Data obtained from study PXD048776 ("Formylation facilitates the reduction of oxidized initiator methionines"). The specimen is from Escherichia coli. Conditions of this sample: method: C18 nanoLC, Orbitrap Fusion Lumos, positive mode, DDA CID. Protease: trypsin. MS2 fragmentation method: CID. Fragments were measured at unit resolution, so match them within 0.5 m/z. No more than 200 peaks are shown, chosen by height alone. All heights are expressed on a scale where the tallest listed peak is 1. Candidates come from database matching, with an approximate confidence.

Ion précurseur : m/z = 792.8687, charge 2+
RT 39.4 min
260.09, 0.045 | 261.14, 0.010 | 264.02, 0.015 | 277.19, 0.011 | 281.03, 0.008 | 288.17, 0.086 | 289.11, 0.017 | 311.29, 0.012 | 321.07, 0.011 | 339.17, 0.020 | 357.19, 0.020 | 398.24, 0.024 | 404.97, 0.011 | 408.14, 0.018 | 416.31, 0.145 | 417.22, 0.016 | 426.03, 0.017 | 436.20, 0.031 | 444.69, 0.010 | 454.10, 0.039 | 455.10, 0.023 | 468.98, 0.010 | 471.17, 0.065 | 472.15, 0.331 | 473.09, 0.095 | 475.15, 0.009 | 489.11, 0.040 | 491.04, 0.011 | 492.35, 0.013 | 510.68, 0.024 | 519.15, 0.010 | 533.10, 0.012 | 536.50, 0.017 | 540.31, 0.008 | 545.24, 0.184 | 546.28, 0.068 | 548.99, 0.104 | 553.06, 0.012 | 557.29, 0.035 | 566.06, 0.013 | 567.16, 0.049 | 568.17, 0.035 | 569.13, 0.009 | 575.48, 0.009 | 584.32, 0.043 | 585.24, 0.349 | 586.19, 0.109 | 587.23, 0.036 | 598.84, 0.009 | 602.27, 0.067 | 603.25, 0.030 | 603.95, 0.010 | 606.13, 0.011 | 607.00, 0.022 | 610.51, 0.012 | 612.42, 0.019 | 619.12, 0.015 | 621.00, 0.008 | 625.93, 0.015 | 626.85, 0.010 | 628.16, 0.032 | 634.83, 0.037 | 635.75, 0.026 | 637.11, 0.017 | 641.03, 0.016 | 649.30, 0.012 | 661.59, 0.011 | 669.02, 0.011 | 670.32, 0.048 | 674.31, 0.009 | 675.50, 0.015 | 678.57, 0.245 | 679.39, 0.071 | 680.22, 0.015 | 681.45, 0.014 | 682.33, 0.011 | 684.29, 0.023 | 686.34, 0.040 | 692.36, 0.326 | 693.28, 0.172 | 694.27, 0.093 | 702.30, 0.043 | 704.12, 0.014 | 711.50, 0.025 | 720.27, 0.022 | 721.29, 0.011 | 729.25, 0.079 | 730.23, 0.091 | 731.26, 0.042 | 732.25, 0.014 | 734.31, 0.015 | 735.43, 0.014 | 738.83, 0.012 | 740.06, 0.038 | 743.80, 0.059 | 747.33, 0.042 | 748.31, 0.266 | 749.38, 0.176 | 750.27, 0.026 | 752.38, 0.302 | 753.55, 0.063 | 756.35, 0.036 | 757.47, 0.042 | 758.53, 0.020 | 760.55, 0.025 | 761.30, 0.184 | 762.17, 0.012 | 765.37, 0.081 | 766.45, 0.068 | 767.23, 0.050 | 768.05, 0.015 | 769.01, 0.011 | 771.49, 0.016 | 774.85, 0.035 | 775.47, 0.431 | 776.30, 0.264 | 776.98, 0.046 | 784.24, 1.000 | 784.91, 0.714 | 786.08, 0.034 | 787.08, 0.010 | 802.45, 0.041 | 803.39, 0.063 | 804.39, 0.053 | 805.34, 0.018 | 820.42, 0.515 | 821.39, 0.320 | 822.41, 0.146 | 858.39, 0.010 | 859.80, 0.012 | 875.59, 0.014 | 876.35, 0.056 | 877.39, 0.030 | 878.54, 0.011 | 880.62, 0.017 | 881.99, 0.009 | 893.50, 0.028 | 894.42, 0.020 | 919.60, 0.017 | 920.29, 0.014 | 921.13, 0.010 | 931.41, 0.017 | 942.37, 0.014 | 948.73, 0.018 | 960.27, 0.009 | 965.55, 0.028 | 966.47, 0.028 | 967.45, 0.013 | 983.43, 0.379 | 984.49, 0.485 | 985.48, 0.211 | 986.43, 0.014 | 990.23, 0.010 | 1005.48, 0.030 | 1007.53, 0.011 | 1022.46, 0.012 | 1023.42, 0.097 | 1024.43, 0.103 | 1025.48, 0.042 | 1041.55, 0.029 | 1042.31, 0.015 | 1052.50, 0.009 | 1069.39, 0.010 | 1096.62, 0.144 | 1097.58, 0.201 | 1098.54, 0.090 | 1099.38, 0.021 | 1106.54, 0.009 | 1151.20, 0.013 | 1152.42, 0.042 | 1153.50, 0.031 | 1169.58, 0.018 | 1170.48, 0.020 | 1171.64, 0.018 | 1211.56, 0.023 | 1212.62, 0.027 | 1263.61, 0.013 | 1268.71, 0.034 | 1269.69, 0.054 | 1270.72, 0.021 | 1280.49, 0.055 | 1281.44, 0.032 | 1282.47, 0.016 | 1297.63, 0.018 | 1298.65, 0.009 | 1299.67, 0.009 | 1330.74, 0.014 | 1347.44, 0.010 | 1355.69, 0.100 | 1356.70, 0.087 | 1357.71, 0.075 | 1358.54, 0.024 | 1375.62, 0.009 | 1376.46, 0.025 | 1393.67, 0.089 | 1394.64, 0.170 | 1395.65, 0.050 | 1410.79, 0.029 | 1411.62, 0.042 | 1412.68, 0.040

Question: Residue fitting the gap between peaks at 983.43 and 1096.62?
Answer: The match is leucine or isoleucine (L/I): gap 113.19, residue mass 113.08.

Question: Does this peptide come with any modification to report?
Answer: Yes. To be listed: oxidation on M9.

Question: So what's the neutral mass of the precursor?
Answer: Computed: 1583.723 Da. Method: (m/z − 1.00728) × 2.

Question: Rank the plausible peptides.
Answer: QTSGDLYQM[Oxidation]EQIR
Confidence: firm, 99%
Other possibilities: none found

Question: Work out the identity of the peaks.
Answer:
| m/z | ion |
|---|---|
| 288.17 | y2 |
| 416.31 | y3 |
| 545.24 | y4 |
| 692.36 | y5 |
| 820.42 | y6 |
| 983.43 | y7 |
| 1096.62 | y8 |
| 548.99 | y8(2+) |
| 1211.56 | y9 |
| 1268.71 | y10 |
| 634.83 | y10(2+) |
| 1355.69 | y11 |
| 678.57 | y11(2+) |
| 602.27 | b6 |
| 765.37 | b7 |
| 893.50 | b8 |
| 1410.79 | b12 |
| 398.24 | y3-H2O |
| 802.45 | y6-H2O |
| 803.39 | y6-NH3 |
| 965.55 | y7-H2O |
| 966.47 | y7-NH3 |
| 471.17 | b5-H2O |
| 472.15 | b5-NH3 |
| 584.32 | b6-H2O |
| 585.24 | b6-NH3 |
| 747.33 | b7-H2O |
| 748.31 | b7-NH3 |
| 876.35 | b8-NH3 |
| 1023.42 | b9-NH3 |
| 1152.42 | b10-NH3 |
| 1280.49 | b11-NH3 |
| 1393.67 | b12-NH3 |
| 784.24 | prec-H2O(2+) |
| 417.22 | y3+i |
| 473.09 | b5-NH3+i |
| 546.28 | y4+i |
| 586.19 | b6-NH3+i |
| 603.25 | b6+i |
| 693.28 | y5+i |
| 821.39 | y6+i |
| 877.39 | b8-NH3+i |
| 967.45 | y7-NH3+i |
| 1153.50 | b10-NH3+i |
| 1281.44 | b11-NH3+i |
| 1356.70 | y11+i |

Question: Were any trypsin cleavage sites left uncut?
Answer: The peptide contains none.

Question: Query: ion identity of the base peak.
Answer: The ion prec-H2O(2+) gives the peak at m/z 784.24; it corresponds to the whole peptide after loss of water.

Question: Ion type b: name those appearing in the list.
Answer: b6, b7, b8 and b12.

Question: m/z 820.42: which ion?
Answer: The ion observed at m/z 820.42 is y6. It represents the last 6 residues (QMEQIR), charge 1+.